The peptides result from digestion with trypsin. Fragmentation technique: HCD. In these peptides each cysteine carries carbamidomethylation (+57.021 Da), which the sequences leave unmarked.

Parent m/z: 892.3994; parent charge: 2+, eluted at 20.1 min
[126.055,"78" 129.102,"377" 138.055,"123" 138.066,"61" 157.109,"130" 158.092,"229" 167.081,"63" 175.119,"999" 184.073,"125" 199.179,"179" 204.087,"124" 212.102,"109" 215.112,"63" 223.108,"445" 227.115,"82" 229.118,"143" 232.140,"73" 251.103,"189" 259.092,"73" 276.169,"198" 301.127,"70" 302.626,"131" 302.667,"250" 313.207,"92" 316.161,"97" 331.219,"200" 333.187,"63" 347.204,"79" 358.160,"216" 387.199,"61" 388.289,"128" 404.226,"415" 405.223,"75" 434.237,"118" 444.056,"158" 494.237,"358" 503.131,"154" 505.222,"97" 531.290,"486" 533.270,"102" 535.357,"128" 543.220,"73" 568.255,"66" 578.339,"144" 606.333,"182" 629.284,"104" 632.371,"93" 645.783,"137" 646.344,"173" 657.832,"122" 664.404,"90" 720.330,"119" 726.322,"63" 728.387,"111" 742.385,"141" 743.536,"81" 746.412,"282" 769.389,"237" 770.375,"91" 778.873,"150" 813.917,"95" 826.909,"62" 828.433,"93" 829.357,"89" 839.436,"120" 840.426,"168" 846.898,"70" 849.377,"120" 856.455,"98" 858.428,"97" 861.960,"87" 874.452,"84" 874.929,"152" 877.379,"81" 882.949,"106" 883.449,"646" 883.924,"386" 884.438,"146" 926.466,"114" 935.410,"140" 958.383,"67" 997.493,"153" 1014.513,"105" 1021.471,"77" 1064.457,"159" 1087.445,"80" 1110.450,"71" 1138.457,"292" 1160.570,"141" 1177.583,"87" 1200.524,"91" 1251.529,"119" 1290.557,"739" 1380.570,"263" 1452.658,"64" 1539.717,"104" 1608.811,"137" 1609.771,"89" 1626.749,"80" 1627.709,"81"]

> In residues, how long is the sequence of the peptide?
15 residues in total.

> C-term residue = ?
Arginine, written R.

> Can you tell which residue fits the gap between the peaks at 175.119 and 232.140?
With a residue mass of 57.021, glycine (G) matches the gap of 57.021.

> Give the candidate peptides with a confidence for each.
SYSRPEECEIEATGR [secure, 99%]

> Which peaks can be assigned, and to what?
y(1) at 175.12, y(11) at 1290.56, a(2) at 223.11, y(4) at 404.23, b(4) at 494.24, b(9) at 1138.46, b(11) at 1380.57, y(1)-17 at 158.09, b(2) at 251.10, y(6) at 646.34, y(9) at 1064.46, y(8) at 935.41, y(11)^2+ at 645.78, y(1)-18 at 157.11, b(7) at 849.38, b(6) at 720.33, b(10) at 1251.53, y(5) at 533.27, y(3)-17 at 316.16, y(2) at 232.14, a(9) at 1110.45, y(3) at 333.19, b(12)^2+ at 726.32, y(2)-17 at 215.11, y(4)-17 at 387.20

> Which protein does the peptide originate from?
dihydropyrimidinase (EmuJ_000953400, A0A068YBB3), residues 231 to 245.

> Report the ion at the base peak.
m/z 175.119, ion y(1), the last residue (R), charge 1+.

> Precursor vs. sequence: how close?
Calculated m/z: 892.3994; error: 0.0 ppm.